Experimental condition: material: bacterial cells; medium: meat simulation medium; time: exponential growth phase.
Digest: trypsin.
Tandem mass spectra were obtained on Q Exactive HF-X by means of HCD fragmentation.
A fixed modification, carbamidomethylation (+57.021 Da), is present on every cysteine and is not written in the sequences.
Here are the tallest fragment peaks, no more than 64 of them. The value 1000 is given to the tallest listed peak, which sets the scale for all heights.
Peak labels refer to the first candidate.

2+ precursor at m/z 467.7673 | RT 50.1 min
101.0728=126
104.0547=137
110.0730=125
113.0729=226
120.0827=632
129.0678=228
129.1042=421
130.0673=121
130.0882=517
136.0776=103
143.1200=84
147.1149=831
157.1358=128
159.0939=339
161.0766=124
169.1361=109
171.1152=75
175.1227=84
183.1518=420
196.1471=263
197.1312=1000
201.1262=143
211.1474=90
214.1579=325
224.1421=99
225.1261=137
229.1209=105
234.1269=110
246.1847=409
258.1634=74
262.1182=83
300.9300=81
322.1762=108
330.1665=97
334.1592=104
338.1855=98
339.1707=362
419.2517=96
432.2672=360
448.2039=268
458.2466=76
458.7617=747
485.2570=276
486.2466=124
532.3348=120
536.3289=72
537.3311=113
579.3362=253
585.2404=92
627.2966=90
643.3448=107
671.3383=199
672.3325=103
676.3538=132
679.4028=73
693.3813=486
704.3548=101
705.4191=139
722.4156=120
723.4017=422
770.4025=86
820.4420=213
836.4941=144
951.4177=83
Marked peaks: 147.1149 y(1), 246.1847 y(2), 432.2672 y(3), 579.3362 y(4), 693.3813 y(5), 129.1042 y(1)-H2O, 130.0882 y(1)-NH3, 676.3538 y(5)-NH3, 224.1421 b(2)-H2O, 225.1261 b(2)-NH3, 338.1855 b(3)-H2O, 339.1707 b(3)-NH3, 485.2570 b(4)-H2O, 486.2466 b(4)-NH3, 671.3383 b(5)-H2O, 770.4025 b(6)-H2O, 101.0728 a(1), 214.1579 a(2), 458.7617 parent-H2O++, 334.1592 int. FW, 448.2039 int. NFW, 120.0827 imm F, 159.0939 imm W
Peptide: QINFWVK - 99%
Mods: none | Precursor mass error: +13.7 ppm | Bond coverage: 5 of 6 | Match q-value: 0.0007